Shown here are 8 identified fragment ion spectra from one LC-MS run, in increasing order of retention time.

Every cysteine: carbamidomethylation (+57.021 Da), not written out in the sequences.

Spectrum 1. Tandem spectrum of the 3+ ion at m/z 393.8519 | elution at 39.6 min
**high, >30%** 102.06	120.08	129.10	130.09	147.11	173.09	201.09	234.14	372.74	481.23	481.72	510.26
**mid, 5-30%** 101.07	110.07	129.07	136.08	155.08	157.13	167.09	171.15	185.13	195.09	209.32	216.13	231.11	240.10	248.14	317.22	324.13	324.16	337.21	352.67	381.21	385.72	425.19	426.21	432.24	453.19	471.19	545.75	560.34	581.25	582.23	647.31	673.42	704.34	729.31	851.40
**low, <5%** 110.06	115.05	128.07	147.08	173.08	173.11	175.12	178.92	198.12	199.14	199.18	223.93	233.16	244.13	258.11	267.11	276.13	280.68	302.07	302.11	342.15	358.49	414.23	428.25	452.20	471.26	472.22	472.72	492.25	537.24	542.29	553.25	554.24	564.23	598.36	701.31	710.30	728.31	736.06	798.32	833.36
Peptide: AEQFGHEFSK
Est. probability: 0.99
Explained intensity: 57%; Protein match: Oxidoreductase (BSQ49_02175, A0A3Q8C8P6); Protein positions: 39-48
Identified fragments: Imm-Q (101.07), Imm-E (102.06), Imm-H (110.07), Imm-F (120.08), y_1-H2O+ (129.10), y_1-NH3+ (130.09), y_1+ (147.11), int(GH-CO) (167.09), a_2+ (173.09), int(GH) (195.09), b_2+ (201.09), y_2-H2O+ (216.13), y_2+ (234.14), int(QF-CO) (248.14), int(QF) (276.13), y_5++ (324.16), y_6++ (352.67), y_3+ (381.21), y_7++ (426.21), y_8-H2O++ (481.23), y_8-NH3++ (481.72), y_4-H2O+ (492.25), y_9-H2O++ (545.75), y_5+ (647.31), y_6+ (704.34), y_7+ (851.40)

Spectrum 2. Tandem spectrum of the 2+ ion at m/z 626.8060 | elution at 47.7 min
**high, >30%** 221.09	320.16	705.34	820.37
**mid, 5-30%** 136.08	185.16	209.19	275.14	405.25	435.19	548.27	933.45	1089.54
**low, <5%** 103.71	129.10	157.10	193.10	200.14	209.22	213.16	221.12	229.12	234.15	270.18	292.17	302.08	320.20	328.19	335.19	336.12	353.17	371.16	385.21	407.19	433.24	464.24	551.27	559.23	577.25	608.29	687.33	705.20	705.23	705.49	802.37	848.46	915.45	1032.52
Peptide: YGVIDPGSETSK
Est. probability: 0.99
Explained intensity: 88%; Protein match: UTP--glucose-1-phosphate uridylyltransferase (BSQ49_08840, A0A3Q8CXX7); Protein positions: 168-179
Identified fragments: y_1-H2O+ (129.10), Imm-Y (136.08), int(GV) (157.10), int(VI-CO) (185.16), a_2+ (193.10), int(VI) (213.16), b_2+ (221.09), int(ID) (229.12), y_2+ (234.15), int(GVI) (270.18), a_3+ (292.17), b_3+ (320.16), int(VID) (328.19), y_3+ (335.19), y_7++ (353.17), int(PGSE) (371.16), int(GVID) (385.21), a_4+ (405.25), b_4+ (433.24), y_4+ (464.24), b_5+ (548.27), y_5+ (551.27), int(PGSETS) (559.23), y_6+ (608.29), y_7-H2O+ (687.33), y_7+ (705.34), y_8+ (820.37), y_9+ (933.45), y_10+ (1032.52), y_11+ (1089.54)

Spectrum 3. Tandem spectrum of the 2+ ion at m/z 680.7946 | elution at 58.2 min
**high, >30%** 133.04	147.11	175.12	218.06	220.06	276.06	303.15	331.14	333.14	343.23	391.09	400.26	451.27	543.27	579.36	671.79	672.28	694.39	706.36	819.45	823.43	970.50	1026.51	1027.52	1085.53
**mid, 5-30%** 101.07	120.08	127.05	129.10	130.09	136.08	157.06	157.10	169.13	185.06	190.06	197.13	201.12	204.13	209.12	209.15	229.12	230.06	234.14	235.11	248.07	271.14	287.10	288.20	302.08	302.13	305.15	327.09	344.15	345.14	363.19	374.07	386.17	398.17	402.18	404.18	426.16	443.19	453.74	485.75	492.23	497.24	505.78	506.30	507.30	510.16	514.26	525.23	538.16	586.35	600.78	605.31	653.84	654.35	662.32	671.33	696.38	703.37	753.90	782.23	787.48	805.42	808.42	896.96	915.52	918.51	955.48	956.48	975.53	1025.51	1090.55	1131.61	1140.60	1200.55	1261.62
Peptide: CDDFEDKYLR
Est. probability: 0.99
Explained intensity: 36%; Protein match: Protein GrpE (grpE, A0A3Q8CCC1); Protein positions: 65-74
Identified fragments: Imm-F (120.08), a_1+ (133.04), Imm-Y (136.08), y_1+ (175.12), a_2+ (248.07), b_2+ (276.06), y_2+ (288.20), b_3+ (391.09), y_3+ (451.27), y_7++ (485.75), a_4+ (510.16), b_4+ (538.16), y_8++ (543.27), y_4+ (579.36), y_9++ (600.78), precursor-H2O++ (671.79), precursor-NH3++ (672.28), y_5+ (694.39), b_6+ (782.23), y_6-H2O+ (805.42), y_6+ (823.43), y_7+ (970.50), y_8+ (1085.53), y_9+ (1200.55)

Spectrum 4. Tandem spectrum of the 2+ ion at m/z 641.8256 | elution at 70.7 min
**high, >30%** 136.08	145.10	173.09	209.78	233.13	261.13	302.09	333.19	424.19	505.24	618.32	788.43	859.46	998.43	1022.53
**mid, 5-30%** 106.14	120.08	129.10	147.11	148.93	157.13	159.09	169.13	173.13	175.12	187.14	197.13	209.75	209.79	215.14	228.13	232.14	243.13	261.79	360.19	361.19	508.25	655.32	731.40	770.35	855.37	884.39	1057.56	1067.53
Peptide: M[Oxidation]LYAGIIGDTGR
Est. probability: 0.99
Explained intensity: 59%
Identified fragments: Imm-Y (136.08), y_1+ (175.12), b_2-CH4SO+ (197.13), y_2+ (232.14), a_2+ (233.13), b_2+ (261.13), y_3+ (333.19), b_3-CH4SO+ (360.19), b_3+ (424.19), y_5+ (505.24), y_6+ (618.32), y_7+ (731.40), y_8+ (788.43), y_9+ (859.46), y_10+ (1022.53)
Likely also present: TAINNDFFEGR (2+, m/z 642.30): b_2+ (173.09), y_4+ (508.25), y_5+ (655.32), y_6+ (770.35), y_7+ (884.39), y_8+ (998.43)

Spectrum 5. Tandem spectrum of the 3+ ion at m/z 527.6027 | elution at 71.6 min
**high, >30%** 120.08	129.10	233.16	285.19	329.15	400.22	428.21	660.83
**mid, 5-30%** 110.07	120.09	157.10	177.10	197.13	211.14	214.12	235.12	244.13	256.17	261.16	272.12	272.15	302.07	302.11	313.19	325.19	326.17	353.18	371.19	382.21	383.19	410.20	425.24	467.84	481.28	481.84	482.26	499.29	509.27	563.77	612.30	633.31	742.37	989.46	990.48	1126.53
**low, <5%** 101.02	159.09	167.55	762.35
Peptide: LFPPHNLENTWGR
Est. probability: 0.99
Explained intensity: 38%; Protein match: Isochorismatase (BSQ49_01535, A0A3Q8CJK7); Protein positions: 67-79
Identified fragments: Imm-H (110.07), Imm-F (120.08), Imm-W (159.09), a_2+ (233.16), b_2+ (261.16), y_9++ (563.77), y_10++ (612.30), y_5+ (633.31), y_11++ (660.83), y_6+ (762.35), y_8+ (989.46), y_9+ (1126.53)

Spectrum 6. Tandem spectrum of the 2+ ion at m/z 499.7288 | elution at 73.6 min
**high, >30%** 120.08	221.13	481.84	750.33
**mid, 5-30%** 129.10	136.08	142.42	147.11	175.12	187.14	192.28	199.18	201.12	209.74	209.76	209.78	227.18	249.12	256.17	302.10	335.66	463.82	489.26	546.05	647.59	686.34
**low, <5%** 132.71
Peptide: TFNM[Oxidation]AGWR
Est. probability: 0.90
Explained intensity: 42%
Identified fragments: Imm-F (120.08), y_1+ (175.12), a_2+ (221.13), b_2+ (249.12), y_4+ (489.26), y_6-CH4SO+ (686.34), y_6+ (750.33)

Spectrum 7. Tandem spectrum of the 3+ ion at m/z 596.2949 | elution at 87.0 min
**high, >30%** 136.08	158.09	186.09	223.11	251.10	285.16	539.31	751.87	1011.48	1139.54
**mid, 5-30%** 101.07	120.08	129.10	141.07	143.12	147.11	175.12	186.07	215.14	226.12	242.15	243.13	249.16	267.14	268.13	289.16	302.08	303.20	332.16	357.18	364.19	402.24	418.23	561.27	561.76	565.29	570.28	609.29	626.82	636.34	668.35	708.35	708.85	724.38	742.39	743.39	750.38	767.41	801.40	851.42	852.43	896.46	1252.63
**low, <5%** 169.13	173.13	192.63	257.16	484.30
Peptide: NAVSYLQDEVEHINR
Est. probability: 0.99
Explained intensity: 73%; Protein match: Aldehyde-alcohol dehydrogenase (BSQ49_09535, A0A3Q8CY04); Protein positions: 483-497
Identified fragments: Imm-Q (101.07), Imm-Y (136.08), a_2+ (158.09), y_1+ (175.12), b_2+ (186.09), int(SY-CO) (223.11), int(LQ) (242.15), int(SY) (251.10), a_3+ (257.16), b_3-H2O+ (267.14), b_3-NH3+ (268.13), b_3+ (285.16), y_2+ (289.16), int(LQD) (357.18), int(SYL) (364.19), y_3+ (402.24), y_4+ (539.31), y_9-H2O++ (561.27), y_9-NH3++ (561.76), y_9++ (570.28), y_10++ (626.82), y_5+ (668.35), y_11++ (708.35), y_12++ (751.87), y_6+ (767.41), y_13++ (801.40), y_7+ (896.46), y_8+ (1011.48), y_9+ (1139.54), y_10+ (1252.63)

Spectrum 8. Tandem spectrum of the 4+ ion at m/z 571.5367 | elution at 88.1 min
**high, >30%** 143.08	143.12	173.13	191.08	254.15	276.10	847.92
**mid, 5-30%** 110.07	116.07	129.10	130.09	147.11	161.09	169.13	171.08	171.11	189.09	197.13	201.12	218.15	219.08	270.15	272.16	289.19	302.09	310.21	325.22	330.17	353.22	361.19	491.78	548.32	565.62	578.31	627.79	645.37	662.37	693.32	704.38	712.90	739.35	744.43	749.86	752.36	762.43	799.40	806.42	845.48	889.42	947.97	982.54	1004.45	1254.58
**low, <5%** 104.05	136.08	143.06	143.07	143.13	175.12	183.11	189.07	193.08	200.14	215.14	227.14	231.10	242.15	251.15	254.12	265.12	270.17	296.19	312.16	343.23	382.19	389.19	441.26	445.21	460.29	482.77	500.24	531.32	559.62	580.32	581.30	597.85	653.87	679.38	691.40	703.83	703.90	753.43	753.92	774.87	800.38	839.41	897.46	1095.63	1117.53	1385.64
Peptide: SMGITVPVIMHLDHGNYEAAK
Est. probability: 0.99
Explained intensity: 65%; Protein match: Fructose-1,6-bisphosphate aldolase, class II (BSQ49_08535, A0A3Q8CKL4); Protein positions: 73-93
Identified fragments: Imm-M (104.05), Imm-H (110.07), y_1-H2O+ (129.10), y_1-NH3+ (130.09), Imm-Y (136.08), int(AA) (143.08), int(GI-CO) (143.12), y_1+ (147.11), int(VP-CO) (169.13), int(GI) (171.11), int(MG) (189.07), a_2+ (191.08), int(VP) (197.13), y_2-H2O+ (200.14), y_2-NH3+ (201.12), int(IT) (215.14), y_2+ (218.15), b_2+ (219.08), int(HL) (251.15), y_3-NH3+ (272.16), b_3+ (276.10), y_3+ (289.19), int(VPV) (296.19), int(PVI) (310.21), a_4+ (361.19), int(IMH) (382.19), b_4+ (389.19), y_8++ (445.21), y_13+++ (500.24), y_15+++ (565.62), int(PVIMH) (578.31), y_5+ (581.30), y_11++ (627.79), int(PVIMHL) (691.40), y_12++ (693.32), y_13++ (749.86), y_7+ (752.36), y_14++ (799.40), y_15-NH3++ (839.41), y_15++ (847.92), y_8+ (889.42), y_16++ (897.46), y_17++ (947.97), y_9+ (1004.45), y_10+ (1117.53), y_11+ (1254.58)
Likely also present: STVTEVLHTVNAATLR (3+, m/z 571.32): y_1+ (175.12), b_2+ (189.09), y_4+ (460.29), y_5+ (531.32), y_6+ (645.37), y_7+ (744.43), y_8+ (845.48), y_9+ (982.54), y_10+ (1095.63)

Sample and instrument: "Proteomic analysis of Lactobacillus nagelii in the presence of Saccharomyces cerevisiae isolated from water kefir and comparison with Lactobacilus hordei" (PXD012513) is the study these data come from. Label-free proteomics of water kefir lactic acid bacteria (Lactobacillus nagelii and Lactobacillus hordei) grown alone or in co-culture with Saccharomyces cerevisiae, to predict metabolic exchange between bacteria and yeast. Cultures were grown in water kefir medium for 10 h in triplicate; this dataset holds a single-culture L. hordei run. The sample: organism: Liquorilactobacillus hordei; strain: TMW 1.1822; material: whole culture cells; treatment: none (single culture); time: 10 hour; medium: water kefir medium. Proteins were cut into peptides with trypsin. These are HCD spectra acquired on Q Exactive HF.